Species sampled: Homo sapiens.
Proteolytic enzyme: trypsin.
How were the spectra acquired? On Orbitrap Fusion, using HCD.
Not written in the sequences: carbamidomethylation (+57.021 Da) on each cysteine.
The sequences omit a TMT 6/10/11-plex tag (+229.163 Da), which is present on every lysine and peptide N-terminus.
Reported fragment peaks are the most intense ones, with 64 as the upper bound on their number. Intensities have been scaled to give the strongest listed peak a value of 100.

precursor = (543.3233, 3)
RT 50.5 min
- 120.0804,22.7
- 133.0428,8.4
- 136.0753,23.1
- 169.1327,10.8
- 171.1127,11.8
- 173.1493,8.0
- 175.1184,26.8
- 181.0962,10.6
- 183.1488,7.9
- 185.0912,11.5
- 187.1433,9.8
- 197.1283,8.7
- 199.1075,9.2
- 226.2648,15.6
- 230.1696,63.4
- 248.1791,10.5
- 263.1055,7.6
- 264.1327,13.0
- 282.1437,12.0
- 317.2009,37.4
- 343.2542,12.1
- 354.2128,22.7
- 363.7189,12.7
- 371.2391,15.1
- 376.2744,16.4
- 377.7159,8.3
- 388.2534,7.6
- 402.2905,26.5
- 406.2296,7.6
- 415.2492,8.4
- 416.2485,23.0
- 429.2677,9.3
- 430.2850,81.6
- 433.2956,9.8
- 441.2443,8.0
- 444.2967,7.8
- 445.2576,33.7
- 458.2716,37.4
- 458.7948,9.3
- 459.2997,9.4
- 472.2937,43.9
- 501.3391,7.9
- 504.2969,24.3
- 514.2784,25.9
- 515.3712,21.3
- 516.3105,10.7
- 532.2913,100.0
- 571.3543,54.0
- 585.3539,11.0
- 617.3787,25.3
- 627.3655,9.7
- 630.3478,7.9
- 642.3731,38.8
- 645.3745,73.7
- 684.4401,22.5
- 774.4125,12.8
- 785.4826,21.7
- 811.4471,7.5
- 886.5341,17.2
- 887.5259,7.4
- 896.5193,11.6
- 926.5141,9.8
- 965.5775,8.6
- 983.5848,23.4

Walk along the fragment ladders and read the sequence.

The uncharged mass of the precursor at m/z 543.3233 (3+) is 1626.948 Da.

Stepping through the y ions from the C-terminus, beginning from water plus a proton (19.018):
y1 175.1184: +156.1006 = R
y3 371.2391: +196.1207 = maybe P + V; order not shown
y4 458.2716: +87.0325 = S
y5 571.3543: +113.0827 = L/I
y6 684.4401: +113.0858 = L/I
y7 785.4826: +101.0425 = T
y8 886.5341: +101.0515 = T
y9 983.5848: +97.0507 = P
Last y -> MH+ (whole peptide): 644.37 = an open gap

b ladder, starting at 1.007 for a proton, read from the N-terminus:
b1 317.2009: +316.1936 = S with the terminal +229.16
b2 445.2576: +128.0567 = Q
b3 532.2913: +87.0337 = S
b4 645.3745: +113.0832 = L/I

Reading, N- to C-terminus: SQSLPTTLLS{196.1207}R (unresolved stretches are given as masses). Each L may be isoleucine.

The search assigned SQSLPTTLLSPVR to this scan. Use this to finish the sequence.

196.1207: PV, 196.121 by calculation
Its calculated mass is 1626.951 Da, and the precursor gives 1626.948.

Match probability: 0.99
Explained peaks:
mz,ion
532.2913,b3
645.3745,b4
230.1696,intact tag
571.3543,y5
317.2009,b1
458.2716,y4
445.2576,b2
175.1184,y1
514.2784,b3-H2O
617.3787,a4
504.2969,a3
983.5848,y9
354.2128,y3-NH3
684.4401,y6
785.4826,y7
886.5341,y8
371.2391,y3
171.1127,internal PT-CO
185.0912,internal SP
169.1327,internal PV-CO
181.0962,internal PT-H2O
926.5141,b7-H2O
627.3655,b4-H2O
429.2677,internal TTLL
199.1075,internal PT
197.1283,internal PV
965.5775,y9-H2O
441.2443,y4-NH3